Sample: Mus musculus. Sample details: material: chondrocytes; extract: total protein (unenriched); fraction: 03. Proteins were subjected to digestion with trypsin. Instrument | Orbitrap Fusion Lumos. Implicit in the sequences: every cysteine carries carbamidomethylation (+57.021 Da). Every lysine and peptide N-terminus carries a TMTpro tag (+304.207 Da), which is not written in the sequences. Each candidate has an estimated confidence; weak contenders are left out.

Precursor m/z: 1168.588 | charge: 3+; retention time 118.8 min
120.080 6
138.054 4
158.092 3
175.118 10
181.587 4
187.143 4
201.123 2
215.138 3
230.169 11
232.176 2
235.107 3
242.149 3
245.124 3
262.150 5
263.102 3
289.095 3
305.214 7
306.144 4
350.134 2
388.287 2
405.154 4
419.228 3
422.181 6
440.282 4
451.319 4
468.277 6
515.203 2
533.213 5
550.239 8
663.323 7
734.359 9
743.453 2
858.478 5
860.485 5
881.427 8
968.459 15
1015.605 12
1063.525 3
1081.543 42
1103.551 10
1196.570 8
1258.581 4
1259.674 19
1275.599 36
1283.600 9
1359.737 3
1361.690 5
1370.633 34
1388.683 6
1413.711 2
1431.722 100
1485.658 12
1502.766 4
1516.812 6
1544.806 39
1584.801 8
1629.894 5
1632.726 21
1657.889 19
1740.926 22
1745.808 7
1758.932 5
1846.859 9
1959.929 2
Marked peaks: 175.118 y1 +R | 262.150 y2 +S | 422.181 y3 +C | 550.239 y4 +Q | 663.323 y5 +I | 734.359 y6 +A | 881.427 y7 +F | 968.459 y8 +S | 1081.543 y9 +L | 1196.570 y10 +D | 1283.600 y11 +S | 1370.633 y12 +S | 1485.658 y13 +D | 1632.726 y14 +F | 1745.808 y15 +I | 1846.859 y16 +T | 1959.929 y17 +I | 468.277 b1 +Y | 1015.605 b3 +KD | 1259.674 b5 +ED | 1431.722 b7 +GD | 1544.806 b8 +L | 1657.889 b9 +I | 1758.932 b10 +T | 158.092 y1-NH3 | 245.124 y2-NH3 | 405.154 y3-NH3 | 533.213 y4-NH3 | 1063.525 y9-H2O | 1413.711 b7-H2O | 1740.926 b10-H2O | 440.282 a1 | 1516.812 a8 | 1629.894 a9 | 187.143 int IT-CO | 201.123 int LS | 215.138 int IT | 235.107 int SF | 242.149 int IQ | 263.102 int FD | 289.095 int QC | 306.144 int SFA | 350.134 int FDS | 419.228 int LSFA | 120.080 imm. F | 305.214 cleaved tag
Matches:
  YKDEDGDLITIFDSSDLSFAIQCSR (99%)
Modifications: only the fixed ones; Theoretical neutral mass: 3502.7423 Da; Matched intensity: 81%; Cleavages seen: 21 of 24; Organism: Mus musculus; Observed mass: 3502.742 Da; Order taken from the database: K2-D3, E4-D5, G6-D7